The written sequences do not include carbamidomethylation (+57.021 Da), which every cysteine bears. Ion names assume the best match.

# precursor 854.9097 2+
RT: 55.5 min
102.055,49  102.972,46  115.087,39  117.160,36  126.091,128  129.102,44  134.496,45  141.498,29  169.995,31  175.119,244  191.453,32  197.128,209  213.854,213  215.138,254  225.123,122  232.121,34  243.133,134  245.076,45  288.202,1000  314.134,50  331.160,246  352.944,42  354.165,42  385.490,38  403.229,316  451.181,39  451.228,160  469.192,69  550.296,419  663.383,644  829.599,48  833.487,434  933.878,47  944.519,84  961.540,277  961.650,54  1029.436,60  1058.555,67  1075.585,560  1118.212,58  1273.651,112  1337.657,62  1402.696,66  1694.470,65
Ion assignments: {"175.12": "y1", "288.20": "y2", "403.23": "y3", "550.30": "y4", "663.38": "y5", "833.49": "y6", "961.54": "y7", "1075.59": "y8", "1337.66": "y10", "243.13": "b2", "944.52": "y7-NH3", "1058.56": "y8-NH3", "1273.65": "y10-CH4SO", "1402.70": "y11-CH4SO", "225.12": "b2-H2O", "354.17": "b3-H2O", "469.19": "b4-H2O", "102.06": "a1", "215.14": "a2", "245.08": "ED internal", "126.09": "imm(K(ac)-NH3)"}
Assignment: ELEDM[Oxidation]NQK[Acetyl]LFDLR, 0.99
Modifications: oxidation on M5 and acetylation on K8; Elemental formula: C73H117N19O26S; Monoisotopic mass: 1707.8138 Da; Precursor mass error: -5.2 ppm; Protein match: Troponin I, fast skeletal muscle (Tnni2, P13412); Location: 92-104; Taxon: Mus musculus; Observed mass: 1707.805 Da

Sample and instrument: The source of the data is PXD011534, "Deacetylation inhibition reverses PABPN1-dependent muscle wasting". Taxonomy: Mus musculus. Experimental condition: genotype: PABPN1 knockdown (shRNA); extract: acetyl-lysine peptide enrichment. The peptides result from digestion with trypsin. Acquisition instrument: Q Exactive.